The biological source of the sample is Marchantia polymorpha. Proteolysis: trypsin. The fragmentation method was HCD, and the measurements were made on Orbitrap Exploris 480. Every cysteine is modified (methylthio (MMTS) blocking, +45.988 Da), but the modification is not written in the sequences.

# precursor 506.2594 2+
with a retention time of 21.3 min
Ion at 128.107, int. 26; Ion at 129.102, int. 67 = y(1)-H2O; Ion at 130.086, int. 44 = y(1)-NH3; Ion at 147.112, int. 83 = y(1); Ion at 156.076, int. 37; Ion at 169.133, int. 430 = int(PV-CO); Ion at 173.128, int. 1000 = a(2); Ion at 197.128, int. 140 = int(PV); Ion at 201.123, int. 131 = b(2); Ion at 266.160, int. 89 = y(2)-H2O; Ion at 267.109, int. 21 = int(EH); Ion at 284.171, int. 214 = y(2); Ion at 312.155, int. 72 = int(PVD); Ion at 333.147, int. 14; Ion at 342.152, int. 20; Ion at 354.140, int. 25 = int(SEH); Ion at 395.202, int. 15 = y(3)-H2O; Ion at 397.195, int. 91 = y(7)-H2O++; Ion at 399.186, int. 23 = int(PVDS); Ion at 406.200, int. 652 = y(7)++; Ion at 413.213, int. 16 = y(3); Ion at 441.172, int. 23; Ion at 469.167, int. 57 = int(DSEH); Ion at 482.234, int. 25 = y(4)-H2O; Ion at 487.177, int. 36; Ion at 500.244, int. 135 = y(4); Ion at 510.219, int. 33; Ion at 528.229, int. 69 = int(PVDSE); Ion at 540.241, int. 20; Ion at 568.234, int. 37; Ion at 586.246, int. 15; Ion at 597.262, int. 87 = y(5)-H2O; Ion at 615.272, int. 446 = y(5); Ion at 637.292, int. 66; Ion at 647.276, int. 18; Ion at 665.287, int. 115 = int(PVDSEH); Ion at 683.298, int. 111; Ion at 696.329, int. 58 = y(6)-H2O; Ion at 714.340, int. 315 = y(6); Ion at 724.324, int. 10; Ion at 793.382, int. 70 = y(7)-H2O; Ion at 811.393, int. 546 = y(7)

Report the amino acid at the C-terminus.
Lysine, i.e. K.

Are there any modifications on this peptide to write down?
No.

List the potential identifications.
SLPVDSEHK (prob. 0.99)

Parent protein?
Major facilitator superfamily (MFS) profile domain-containing protein (AXG93_2506s1030, A0A176VZ04), residues 48 to 56; it is shared, with other genes numbering 2.

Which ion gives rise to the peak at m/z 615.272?
The signal at m/z 615.272 is annotated y(5): the last 5 residues (DSEHK), charge 1+.